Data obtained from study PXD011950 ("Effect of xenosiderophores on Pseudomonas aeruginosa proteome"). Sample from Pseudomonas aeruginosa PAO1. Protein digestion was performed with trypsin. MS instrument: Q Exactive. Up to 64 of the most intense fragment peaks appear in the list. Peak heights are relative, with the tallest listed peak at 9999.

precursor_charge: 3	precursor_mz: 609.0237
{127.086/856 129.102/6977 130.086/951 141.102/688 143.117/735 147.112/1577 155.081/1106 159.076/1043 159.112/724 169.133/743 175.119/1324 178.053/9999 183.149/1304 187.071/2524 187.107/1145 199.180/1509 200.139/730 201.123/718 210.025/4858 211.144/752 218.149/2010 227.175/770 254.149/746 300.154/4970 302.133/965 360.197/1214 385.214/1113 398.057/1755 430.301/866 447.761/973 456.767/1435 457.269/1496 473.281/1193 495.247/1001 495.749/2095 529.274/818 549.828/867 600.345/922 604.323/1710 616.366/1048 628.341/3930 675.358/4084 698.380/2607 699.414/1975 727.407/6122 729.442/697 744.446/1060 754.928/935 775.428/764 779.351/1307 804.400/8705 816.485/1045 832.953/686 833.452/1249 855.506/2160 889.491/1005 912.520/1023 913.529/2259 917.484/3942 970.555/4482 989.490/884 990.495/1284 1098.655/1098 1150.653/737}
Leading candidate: RIDGSVVKGPSLADLVAK (prob. 99%)
Modified residues: none; Elemental formula: C80H141N23O25; Calculated monoisotopic mass: 1824.0469 Da; Cleavages seen: 13 of 17; Protein match: Insulin-cleaving metalloproteinase outer membrane protein (icmP, Q9HW32); Position in protein: 345-362; Organism: Pseudomonas aeruginosa; Order taken from the database: R1-D3, G4-S5, A13-D14
Assigned peaks: 127.086 is b2-NH3++ | 129.102 is y1-H2O+ | 130.086 is y1-NH3+ | 147.112 is y1+ | 159.112 is y3++ | 200.139 is y2-H2O+ | 201.123 is y2-NH3+ | 218.149 is y2+ | 385.214 is b3+ | 430.301 is y4+ | 447.761 is b9-H2O++ | 456.767 is b9++ | 457.269 is y9++ | 529.274 is b5+ | 549.828 is y11++ | 600.345 is a6+ | 616.366 is y6+ | 628.341 is b6+ | 698.380 is b14++ | 699.414 is a7+ | 727.407 is b7+ | 729.442 is y7+ | 754.928 is b15++ | 816.485 is y8+ | 855.506 is b8+ | 912.520 is b9+ | 913.529 is y9+ | 970.555 is y10+ | 1098.655 is y11+
Likely interfering peptide: DALIEAMLANR (2+, m/z 608.82): 175.119 is y1+ | 187.071 is b2+ | 300.154 is b3+ | 360.197 is y3+ | 473.281 is y4+ | 604.323 is y5+ | 675.358 is y6+ | 804.400 is y7+ | 917.484 is y8+